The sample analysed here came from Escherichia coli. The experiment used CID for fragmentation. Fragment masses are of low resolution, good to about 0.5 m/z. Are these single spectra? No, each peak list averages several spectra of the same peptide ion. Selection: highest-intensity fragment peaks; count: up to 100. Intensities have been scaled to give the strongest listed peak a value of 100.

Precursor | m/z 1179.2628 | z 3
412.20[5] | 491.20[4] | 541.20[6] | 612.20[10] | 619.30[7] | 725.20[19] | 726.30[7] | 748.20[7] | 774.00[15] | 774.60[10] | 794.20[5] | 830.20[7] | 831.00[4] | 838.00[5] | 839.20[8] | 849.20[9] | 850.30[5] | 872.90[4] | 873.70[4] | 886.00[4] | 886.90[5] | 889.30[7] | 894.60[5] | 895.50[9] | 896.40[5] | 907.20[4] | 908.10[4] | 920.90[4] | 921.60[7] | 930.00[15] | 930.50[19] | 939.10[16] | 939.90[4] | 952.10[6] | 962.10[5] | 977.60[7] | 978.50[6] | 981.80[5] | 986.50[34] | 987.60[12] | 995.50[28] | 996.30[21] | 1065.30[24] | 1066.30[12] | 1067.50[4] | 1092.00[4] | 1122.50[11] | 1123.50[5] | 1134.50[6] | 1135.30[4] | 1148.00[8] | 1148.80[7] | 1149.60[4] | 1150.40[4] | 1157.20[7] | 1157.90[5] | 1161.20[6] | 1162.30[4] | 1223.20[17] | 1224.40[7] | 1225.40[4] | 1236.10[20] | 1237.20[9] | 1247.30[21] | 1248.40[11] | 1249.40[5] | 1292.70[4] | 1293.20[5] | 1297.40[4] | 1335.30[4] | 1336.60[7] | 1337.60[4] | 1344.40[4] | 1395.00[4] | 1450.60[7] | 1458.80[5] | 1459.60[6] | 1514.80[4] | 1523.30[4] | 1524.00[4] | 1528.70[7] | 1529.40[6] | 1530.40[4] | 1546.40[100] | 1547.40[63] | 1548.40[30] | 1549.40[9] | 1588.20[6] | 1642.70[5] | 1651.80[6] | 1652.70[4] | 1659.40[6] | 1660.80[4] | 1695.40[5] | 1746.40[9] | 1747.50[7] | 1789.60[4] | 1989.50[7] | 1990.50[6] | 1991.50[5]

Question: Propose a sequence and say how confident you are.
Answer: VQESAHQTALPWQEALSIPLLTC(cam)LTEQEQSK
Chance of being right: 0.99

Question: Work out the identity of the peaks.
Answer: 748.20: y6, 849.20: y7 +T, 962.10: y8 +L, 1122.50: y9 +C(cam), 1223.20: y10 +T, 612.20: y10++, 725.20: y12++ +LL, 774.00: y13++ +P, 1746.40: y15 +SI, 873.70: y15++, 930.50: y16++ +L, 1236.10: y21++, 1292.70: y22++ +L, 952.10: b9, 1065.30: b10 +L, 1789.60: b16, 895.50: b16++, 939.10: b17++ +S, 995.50: b18++ +I, 1651.80: b29++, 986.50: b18-H2O++, 1546.40: y13 or y27++, 850.30: y7 iso1, 1066.30: b10 iso1, 1123.50: y9 iso1, 1747.50: y15 iso1

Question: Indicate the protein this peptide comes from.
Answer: Mlc titration factor A (mtfA, P76346), residues 8 to 38.

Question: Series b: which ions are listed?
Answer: b9, b10, b16, b17, b18 and b29.

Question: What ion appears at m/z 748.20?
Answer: The ion observed at m/z 748.20 is y6. It represents the last 6 residues (EQEQSK), charge 1+.